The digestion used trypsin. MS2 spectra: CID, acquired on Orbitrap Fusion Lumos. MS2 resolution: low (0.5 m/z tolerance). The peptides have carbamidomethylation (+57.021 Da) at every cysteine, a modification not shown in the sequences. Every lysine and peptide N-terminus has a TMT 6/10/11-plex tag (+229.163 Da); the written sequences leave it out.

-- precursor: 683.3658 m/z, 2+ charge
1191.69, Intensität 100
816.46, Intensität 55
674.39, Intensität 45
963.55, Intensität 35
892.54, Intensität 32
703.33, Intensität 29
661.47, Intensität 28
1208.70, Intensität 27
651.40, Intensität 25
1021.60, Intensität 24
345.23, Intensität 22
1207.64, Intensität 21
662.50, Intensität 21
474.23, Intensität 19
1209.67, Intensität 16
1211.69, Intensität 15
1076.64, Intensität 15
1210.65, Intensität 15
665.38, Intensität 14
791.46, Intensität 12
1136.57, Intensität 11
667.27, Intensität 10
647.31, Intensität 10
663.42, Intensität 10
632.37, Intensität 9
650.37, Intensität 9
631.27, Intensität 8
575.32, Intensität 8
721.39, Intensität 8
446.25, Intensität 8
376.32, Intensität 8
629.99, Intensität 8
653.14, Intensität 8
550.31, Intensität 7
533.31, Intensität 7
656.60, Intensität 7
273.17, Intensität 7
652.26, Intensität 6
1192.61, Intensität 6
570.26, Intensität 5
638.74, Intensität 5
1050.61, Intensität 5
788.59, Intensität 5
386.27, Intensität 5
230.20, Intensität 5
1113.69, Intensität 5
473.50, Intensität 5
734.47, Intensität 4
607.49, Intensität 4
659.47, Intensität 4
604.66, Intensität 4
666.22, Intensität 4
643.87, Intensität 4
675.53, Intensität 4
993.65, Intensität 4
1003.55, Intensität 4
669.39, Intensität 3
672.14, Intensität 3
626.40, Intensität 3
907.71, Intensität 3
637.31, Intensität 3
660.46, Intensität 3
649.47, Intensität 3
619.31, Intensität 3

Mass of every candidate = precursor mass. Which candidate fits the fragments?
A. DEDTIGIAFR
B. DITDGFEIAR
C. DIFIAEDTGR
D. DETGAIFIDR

D
How many b and y ions match? 6 for A, 4 for B, 3 for C and 16 for D.

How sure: confident, 99%
Assigned peaks: y2-NH3 at 273.17, b1 at 345.23, y3-NH3 at 386.27, a2 at 446.25, b2 at 474.23, y4-NH3 at 533.31, y4 at 550.31, b3 at 575.32, b4 at 632.37, y5 at 663.42, prec-H2O++ at 674.39, b5 at 703.33, y6 at 734.47, y7 at 791.46, b6 at 816.46, y8 at 892.54, b7 at 963.55, y9-H2O at 1003.55, y9 at 1021.60, b8 at 1076.64, b9 at 1191.69, b9 isotope at 1192.61